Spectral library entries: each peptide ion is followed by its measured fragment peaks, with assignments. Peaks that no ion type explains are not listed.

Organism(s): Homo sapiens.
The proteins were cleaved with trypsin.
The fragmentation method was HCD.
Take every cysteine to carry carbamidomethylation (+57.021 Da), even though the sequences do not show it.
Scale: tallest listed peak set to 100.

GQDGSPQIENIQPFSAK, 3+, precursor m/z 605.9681
```
101.072[17] [imm. Q]
102.055[19] [imm. E]
120.081[45] [imm. F]
129.102[38] [y1-H2O+]
130.086[16] [y1-NH3+]
147.113[28] [y1+]
169.061[22] [b2-NH3+]
186.088[22] [b2+]
200.139[11] [y2-H2O+]
201.124[17] [y2-NH3+]
218.150[10] [y2+]
226.119[42] [int. PQ]
305.182[17] [y3+]
445.169[13] [b5+]
549.304[100] [y5+]
659.351[16] [y6-H2O+]
660.336[30] [y6-NH3+]
670.281[13] [b7+]
677.363[16] [y6+]
790.445[15] [y7+]
904.488[25] [y8+]
1033.532[21] [y9+]
```
Probability correct: 99%